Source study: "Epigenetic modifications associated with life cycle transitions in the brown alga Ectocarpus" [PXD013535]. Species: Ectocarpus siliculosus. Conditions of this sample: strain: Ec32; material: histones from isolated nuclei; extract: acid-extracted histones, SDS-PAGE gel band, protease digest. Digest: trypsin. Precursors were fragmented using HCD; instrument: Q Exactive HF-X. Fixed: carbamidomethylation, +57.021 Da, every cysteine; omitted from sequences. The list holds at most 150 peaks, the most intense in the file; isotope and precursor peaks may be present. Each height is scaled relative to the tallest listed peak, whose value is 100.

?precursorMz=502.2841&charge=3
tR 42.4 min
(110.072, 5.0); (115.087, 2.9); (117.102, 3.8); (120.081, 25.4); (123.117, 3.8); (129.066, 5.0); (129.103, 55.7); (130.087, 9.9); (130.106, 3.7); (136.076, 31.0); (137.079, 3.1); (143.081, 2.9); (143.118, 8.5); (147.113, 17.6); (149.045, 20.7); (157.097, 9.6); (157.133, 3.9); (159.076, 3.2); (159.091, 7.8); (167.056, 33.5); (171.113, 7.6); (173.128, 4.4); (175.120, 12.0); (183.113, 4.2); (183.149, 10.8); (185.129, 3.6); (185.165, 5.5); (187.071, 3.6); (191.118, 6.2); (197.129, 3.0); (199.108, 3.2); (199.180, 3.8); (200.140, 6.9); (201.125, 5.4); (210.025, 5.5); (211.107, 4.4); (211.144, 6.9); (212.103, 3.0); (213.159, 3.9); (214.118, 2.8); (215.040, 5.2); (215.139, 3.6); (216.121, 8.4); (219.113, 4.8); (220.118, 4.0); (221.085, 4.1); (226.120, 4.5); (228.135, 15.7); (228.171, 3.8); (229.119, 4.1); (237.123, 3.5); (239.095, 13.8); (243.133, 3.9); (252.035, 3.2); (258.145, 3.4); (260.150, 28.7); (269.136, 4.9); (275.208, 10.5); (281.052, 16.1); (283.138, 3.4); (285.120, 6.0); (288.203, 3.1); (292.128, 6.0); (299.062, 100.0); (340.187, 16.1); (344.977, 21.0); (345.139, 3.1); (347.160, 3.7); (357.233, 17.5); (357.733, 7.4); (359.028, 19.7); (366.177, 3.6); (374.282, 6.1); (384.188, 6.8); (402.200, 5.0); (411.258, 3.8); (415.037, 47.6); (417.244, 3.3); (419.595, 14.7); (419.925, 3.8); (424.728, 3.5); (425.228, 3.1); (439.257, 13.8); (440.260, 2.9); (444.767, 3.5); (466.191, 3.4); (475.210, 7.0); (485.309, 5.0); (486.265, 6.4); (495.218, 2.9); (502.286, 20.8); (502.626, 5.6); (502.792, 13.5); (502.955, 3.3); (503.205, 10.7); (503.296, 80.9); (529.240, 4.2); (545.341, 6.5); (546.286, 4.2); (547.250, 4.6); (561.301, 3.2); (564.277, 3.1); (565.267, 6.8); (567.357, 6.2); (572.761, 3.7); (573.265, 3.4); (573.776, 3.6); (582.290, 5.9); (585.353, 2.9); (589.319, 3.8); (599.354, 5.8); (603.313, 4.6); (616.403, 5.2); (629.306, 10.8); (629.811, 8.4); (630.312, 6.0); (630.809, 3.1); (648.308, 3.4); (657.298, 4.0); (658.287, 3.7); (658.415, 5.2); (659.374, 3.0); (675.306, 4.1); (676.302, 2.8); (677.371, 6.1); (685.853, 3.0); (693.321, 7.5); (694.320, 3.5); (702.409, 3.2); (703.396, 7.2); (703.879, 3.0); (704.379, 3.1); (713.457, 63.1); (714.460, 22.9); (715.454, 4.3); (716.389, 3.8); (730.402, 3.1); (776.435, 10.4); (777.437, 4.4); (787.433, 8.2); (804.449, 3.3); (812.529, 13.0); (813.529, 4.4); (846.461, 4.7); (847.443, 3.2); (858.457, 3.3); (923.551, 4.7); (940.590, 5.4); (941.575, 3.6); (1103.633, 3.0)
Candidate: VGGSTYQVPIEVKK
Estimated probability: 99%
Next best: none in contention
Intensity explained: 30%; Bonds covered: 11 of 13; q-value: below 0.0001; Protein match: Ribosomal protein S7 (rps7, D1J726); Protein positions: 80-93; Residues whose order the peaks leave open: S4-T5, I10-E11
Explained peaks:
a2 129.10
y1-NH3 130.09
a2 isotope 130.11
immonium Y 136.08
immonium Y isotope 137.08
y1 147.11
b2 157.10
b3 214.12
y2 275.21
b4-H2O 283.14
int. PIE 340.19
y6++ 357.23
y6++ isotope 357.73
y3 374.28
b5-H2O 384.19
b5 402.20
int. VPIE 439.26
int. VPIE isotope 440.26
y4-H2O 485.31
parent+++ 502.29
b6-H2O 547.25
b6 565.27
y5 616.40
b7-H2O 675.31
b7 693.32
b7 isotope 694.32
y13++ 703.40
y6 713.46
y6 isotope 714.46
y7 812.53
y7 isotope 813.53
y8-NH3 923.55
y8 940.59
y9 1103.63
Probable co-eluting peptide: VASKPTKDPQEVALEEIR (4+), giving b2 171.11, y1 175.12, b3 258.15, y2 288.20, y3 417.24, y4 546.29, y5 659.37